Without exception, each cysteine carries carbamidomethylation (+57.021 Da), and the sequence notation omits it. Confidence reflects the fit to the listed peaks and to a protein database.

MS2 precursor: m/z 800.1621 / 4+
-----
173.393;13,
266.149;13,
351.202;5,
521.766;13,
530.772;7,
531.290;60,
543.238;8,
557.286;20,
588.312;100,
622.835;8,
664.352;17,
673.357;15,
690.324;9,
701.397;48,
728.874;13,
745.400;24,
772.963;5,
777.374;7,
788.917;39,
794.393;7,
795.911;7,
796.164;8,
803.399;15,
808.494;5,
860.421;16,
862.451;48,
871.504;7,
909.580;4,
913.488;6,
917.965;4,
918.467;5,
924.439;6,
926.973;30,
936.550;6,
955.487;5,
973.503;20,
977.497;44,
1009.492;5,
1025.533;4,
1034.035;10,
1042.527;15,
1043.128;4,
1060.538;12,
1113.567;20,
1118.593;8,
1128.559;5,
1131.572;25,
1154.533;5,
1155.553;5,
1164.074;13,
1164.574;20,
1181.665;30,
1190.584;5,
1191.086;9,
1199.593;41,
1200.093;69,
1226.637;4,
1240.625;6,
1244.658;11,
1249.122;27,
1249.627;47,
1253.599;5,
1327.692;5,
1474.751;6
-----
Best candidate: APSGTEFLGLSALTEFSGGGHPAAAAVIGPTTGR
Posterior probability: 95%
Other contenders: n/a
Modified residues: none | Elemental formula: C141H221N39O46 | Theoretical neutral mass: 3196.6153 Da | Bond coverage: 18 of 33 | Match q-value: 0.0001 | Protein: Lipoprotein LpqB (FEAC_19450, A0A0D8FST7) | Species: Ferrimicrobium acidiphilum | Precursor neutral mass: 3196.619 Da | Order not fixed by the main ion series: A1-E6, F7-L8, G18-H21, P22-A24, P30-R34
Ions assigned:
y5	531.290
y5^2	266.149
y6	588.312
y7	701.397
y7^2	351.202
y9	871.504
y13	1181.665
y17^2	745.400
y18^2	788.917
y19^2	862.451
y20^2	926.973
y21^2	977.497
y22^2	1034.035
b6	543.238
b8	803.399
b9	860.421
b10	973.503
b11	1060.538
b12	1131.572
b13	1244.658
b15	1474.751
b24^2	1128.559
b25^2	1164.074
b26^2	1199.593
b27^2	1249.122
y20-H2O^2	917.965
y20-NH3^2	918.467
y22-NH3^2	1025.533
b10-H2O	955.487
b11-H2O	1042.527
b12-H2O	1113.567
b13-H2O	1226.637
b14-H2O	1327.692
b26-H2O^2	1190.584
p-NH3^4	795.911
p-NH3^4 M+1	796.164
b25^2 M+1	1164.574
b26-H2O^2 M+1	1191.086
b26^2 M+1	1200.093
b27^2 M+1	1249.627

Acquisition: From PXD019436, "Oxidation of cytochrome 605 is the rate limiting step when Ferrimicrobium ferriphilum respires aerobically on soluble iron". The origin of the sample is Ferrimicrobium acidiphilum DSM 19497. The sample: run type: fraction series; strain: DSM 19497; material: cells; fraction: basic reverse phase fraction 04. For digestion, trypsin was used. The measurements used Orbitrap Fusion as the mass spectrometer and HCD for fragmentation.